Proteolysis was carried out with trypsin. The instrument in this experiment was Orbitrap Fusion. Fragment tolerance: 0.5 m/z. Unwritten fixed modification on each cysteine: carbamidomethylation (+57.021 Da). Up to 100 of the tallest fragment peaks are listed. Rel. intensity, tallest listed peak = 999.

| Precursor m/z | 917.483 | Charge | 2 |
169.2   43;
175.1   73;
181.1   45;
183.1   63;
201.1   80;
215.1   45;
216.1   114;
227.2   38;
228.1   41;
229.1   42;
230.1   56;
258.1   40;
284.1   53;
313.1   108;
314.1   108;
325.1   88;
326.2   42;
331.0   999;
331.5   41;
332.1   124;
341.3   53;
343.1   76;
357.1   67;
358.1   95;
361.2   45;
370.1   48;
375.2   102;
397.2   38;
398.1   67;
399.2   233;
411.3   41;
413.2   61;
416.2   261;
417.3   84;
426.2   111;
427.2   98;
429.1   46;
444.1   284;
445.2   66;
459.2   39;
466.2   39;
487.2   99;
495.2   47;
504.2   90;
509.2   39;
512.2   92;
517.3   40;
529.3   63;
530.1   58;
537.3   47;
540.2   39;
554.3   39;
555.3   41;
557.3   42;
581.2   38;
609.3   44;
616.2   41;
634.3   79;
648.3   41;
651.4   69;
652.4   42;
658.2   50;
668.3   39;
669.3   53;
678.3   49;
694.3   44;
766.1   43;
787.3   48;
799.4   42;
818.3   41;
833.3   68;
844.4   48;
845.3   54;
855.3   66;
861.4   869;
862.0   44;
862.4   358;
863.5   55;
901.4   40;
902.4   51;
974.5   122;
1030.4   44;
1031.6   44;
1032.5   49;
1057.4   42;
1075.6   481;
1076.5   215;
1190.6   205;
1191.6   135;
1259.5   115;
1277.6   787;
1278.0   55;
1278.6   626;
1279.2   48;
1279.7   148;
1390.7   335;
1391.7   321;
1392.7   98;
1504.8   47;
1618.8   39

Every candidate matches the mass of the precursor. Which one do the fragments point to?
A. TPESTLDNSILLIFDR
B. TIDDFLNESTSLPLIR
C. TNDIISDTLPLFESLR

Pick C, TNDIISDTLPLFESLR. Counting the matched b and y ions gives 2 for A, 6 for B and 15 for C.

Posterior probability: 0.99
Peak annotations:
mz,ion
175.1,y1
216.1,b2
313.1,b3-H2O
314.1,b3-NH3
331.0,b3
357.1,y3-H2O
358.1,y3-NH3
375.2,y3
416.2,a4
426.2,b4-H2O
444.1,b4
445.2,b4 M+1
487.2,y4-NH3
504.2,y4
529.3,a5
540.2,b5-NH3
557.3,b5
616.2,a6
634.3,y5-NH3
651.4,y5
844.4,y7-NH3
861.4,y7
974.5,y8
1075.6,y9
1076.5,y9 M+1
1190.6,y10
1191.6,y10 M+1
1259.5,y11-H2O
1277.6,y11
1390.7,y12
1391.7,y12 M+1
1618.8,y14